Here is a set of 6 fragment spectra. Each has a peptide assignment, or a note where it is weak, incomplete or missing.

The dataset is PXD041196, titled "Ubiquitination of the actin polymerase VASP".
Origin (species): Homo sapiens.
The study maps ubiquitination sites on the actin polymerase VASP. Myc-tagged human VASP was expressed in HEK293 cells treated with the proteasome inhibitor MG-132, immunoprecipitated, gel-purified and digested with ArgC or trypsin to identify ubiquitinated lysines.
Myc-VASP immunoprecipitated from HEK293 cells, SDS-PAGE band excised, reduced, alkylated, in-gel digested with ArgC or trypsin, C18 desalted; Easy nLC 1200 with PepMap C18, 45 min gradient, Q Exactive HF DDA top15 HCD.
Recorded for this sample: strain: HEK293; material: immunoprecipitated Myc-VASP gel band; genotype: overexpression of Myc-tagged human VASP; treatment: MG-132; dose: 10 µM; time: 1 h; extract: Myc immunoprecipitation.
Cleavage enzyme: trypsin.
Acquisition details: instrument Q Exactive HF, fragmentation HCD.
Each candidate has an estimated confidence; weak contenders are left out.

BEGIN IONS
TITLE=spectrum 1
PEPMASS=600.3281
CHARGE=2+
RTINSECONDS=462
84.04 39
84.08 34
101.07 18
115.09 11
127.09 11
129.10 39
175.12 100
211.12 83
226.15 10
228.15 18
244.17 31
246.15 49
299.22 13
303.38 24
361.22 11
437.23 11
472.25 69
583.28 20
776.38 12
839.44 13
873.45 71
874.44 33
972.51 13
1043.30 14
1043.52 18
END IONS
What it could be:
1. ARVPAQSESVR	99%
Modified residues: none; Chemical formula: C49H86N18O17; Precursor error: -0.2 ppm; Matched intensity: 61%; Bond coverage: 5 of 10
Fragment annotation: 175.12: y1 | 361.22: y3 | 776.38: y7 | 873.45: y8 | 437.23: y8++ | 972.51: y9 | 228.15: b2 | 839.44: b8 | 472.25: y4-H2O | 211.12: b2-NH3 | 299.22: a3 | 84.04: E-H2O immonium | 101.07: Q immonium

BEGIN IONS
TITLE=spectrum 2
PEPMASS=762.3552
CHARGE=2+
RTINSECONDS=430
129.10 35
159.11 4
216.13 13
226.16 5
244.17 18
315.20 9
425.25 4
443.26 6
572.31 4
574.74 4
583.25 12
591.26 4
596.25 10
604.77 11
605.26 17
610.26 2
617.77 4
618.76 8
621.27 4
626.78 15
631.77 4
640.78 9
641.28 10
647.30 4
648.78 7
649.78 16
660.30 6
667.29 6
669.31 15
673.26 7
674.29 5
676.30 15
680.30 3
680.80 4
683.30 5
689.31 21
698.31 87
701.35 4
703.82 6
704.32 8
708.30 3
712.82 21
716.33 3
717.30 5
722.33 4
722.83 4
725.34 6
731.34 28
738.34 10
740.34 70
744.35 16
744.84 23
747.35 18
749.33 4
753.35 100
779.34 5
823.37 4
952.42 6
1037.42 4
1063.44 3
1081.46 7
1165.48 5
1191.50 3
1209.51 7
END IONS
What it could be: unknown

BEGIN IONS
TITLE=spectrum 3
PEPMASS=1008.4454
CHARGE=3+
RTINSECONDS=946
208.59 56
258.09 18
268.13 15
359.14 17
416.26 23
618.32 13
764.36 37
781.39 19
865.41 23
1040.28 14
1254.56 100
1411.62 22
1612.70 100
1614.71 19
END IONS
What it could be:
1. [Carbamidomethyl]-MKSSSSVTTSETQPC[Carbamidomethyl]TPSSSDYSDLQR	35%
Fragment annotation: 416.26: y3 | 618.32: y5 | 781.39: y6 | 1254.56: y11 | 1612.70: y14 | 764.36: b7 | 865.41: b8 | 258.09: internal-PC[Carbamidomethyl] | 359.14: internal-PC[Carbamidomethyl]T

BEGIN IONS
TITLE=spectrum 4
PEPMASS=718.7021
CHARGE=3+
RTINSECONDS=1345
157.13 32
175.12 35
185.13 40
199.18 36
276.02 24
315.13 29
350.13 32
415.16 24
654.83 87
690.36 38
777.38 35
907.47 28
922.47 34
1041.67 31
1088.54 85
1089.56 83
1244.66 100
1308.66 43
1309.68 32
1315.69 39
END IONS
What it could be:
1. LAQGEYIAPEKIENIYM[Oxidation]R	25%
2. LAQGEYIAP[Oxidation]EKIENIYMR	15%
Fragment annotation (top candidate): 175.12: y1 | 1308.66: y10 | 654.83: y10++ | 690.36: y11++ | 185.13: b2 | 1244.66: y10-CH4SO | 1315.69: y11-CH4SO | 157.13: a2 | 315.13: internal-QGE | 350.13: internal-GEY

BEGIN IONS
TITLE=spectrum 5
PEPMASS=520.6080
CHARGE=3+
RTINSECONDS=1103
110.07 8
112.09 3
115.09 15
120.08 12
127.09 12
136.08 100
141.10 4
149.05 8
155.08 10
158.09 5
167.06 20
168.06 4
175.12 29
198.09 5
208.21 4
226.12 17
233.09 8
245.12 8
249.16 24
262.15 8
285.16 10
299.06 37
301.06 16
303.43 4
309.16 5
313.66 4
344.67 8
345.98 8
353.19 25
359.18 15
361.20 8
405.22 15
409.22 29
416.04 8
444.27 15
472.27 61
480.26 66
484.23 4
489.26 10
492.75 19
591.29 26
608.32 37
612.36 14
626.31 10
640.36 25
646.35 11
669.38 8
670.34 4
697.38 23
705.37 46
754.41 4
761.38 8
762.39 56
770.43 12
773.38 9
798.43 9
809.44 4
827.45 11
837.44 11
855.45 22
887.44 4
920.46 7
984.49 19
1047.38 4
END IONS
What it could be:
1. RW[Oxidation]LPAGTGPQAFSR	75%
Fragment annotation: 175.12: y1 | 262.15: y2 | 409.22: y3 | 480.26: y4 | 608.32: y5 | 705.37: y6 | 353.19: y6++ | 762.39: y7 | 920.46: y9 | 359.18: b2 | 472.27: b3 | 285.16: b4++ | 640.36: b5 | 697.38: b6 | 798.43: b7 | 855.45: b8 | 158.09: y1-NH3 | 245.12: y2-NH3 | 591.29: y5-NH3 | 344.67: y6-NH3++ | 837.44: b8-H2O | 444.27: a3 | 612.36: a5 | 669.38: a6 | 770.43: a7 | 827.45: a8 | 127.09: internal-GP-CO | 155.08: internal-GP | 226.12: internal-PQ | 112.09: R-NH3 immonium | 120.08: F immonium

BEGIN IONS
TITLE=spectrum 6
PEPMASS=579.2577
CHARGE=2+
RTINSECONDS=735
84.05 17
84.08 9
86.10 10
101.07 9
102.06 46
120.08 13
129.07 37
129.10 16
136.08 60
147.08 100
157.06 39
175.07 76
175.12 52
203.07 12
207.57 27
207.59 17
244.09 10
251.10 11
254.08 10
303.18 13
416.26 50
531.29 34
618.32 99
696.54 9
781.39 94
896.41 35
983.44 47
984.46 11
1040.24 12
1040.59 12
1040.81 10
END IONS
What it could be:
1. SSSDYSDLQR	99%
Modified residues: none; Chemical formula: C46H72N14O21; Precursor error: +1.0 ppm; Matched intensity: 77%; Bond coverage: 8 of 9
Fragment annotation: 175.12: y1 | 303.18: y2 | 416.26: y3 | 531.29: y4 | 618.32: y5 | 781.39: y6 | 896.41: y7 | 983.44: y8 | 175.07: b2 | 157.06: b2-H2O | 244.09: b3-H2O | 147.08: a2 | 203.07: internal-SD | 251.10: internal-YS | 84.05: Q-NH3 immonium | 86.10: L/I immonium | 101.07: Q immonium | 136.08: Y immonium